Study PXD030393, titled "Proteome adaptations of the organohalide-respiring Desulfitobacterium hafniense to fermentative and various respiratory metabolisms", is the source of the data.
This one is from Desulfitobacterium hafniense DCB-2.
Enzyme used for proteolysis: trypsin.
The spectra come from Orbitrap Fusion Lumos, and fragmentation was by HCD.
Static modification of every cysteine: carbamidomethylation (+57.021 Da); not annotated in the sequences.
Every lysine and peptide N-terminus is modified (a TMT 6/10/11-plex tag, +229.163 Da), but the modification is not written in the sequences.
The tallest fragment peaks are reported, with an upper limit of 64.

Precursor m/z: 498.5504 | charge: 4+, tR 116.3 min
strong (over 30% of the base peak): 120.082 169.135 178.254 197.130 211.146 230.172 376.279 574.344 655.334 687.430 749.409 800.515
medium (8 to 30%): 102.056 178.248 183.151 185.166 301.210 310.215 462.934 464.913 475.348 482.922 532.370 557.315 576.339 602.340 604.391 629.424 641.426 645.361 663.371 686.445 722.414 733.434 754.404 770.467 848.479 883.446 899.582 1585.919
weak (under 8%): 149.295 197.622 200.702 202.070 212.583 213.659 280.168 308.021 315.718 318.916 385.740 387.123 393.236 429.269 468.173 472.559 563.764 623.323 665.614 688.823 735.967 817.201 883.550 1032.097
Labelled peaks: y(1) +K at 376.279, y(2) +V at 475.348, y(3) +G at 532.370, y(4) +P at 629.424, y(5) +G at 686.445, b(1) +Y at 393.236, b(3) +FD at 655.334, b(4) +V at 754.404, b(5) +E at 883.446, int(PLV) at 310.215, imm(E) at 102.056, imm(F) at 120.082, tag ion at 230.172
Proposed sequence: YFDVEPLVIGPGVK (prob. 99%)
Modified residues: only the fixed ones
Intensity explained: 28%
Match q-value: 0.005
Protein match: Type III pantothenate kinase (coaX, B8FZE5)
Position in protein: 80-93
Protein's organism: Desulfitobacterium hafniense
Measured neutral mass: 1990.172 Da
Order not shown by the fragments: F2-D3, P6-I9